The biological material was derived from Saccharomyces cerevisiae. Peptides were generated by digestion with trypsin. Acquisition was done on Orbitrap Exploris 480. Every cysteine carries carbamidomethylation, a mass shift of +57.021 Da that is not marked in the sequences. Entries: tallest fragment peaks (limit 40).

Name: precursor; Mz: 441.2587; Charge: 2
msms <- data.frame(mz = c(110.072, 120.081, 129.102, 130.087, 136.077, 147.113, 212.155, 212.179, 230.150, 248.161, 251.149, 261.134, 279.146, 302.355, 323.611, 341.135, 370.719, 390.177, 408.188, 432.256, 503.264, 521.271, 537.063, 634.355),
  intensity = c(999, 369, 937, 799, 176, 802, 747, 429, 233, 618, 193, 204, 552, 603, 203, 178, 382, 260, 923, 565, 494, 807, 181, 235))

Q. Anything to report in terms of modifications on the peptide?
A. Yes. Mods: formylation on the N-terminus.

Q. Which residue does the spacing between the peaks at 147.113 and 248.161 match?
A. Observed 101.048, residue mass 101.048, matched to threonine (T).

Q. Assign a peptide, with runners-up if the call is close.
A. [+27.9949]-IHELLTK - 0.90

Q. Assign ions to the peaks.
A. 147.113 y1 | 248.161 y2 | 370.719 y6 2+ | 279.146 b2 | 408.188 b3 | 521.271 b4 | 634.355 b5 | 129.102 y1-H2O | 130.087 y1-NH3 | 230.150 y2-H2O | 261.134 b2-H2O | 390.177 b3-H2O | 503.264 b4-H2O | 251.149 a2 | 432.256 precursor-H2O 2+ | 110.072 imm(H)

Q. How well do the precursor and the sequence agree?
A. The m/z should be 441.2582 in theory, so the error is +1.2 ppm.

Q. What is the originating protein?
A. Fumarate hydratase, mitochondrial (FUM1, P08417), residues 423 to 429.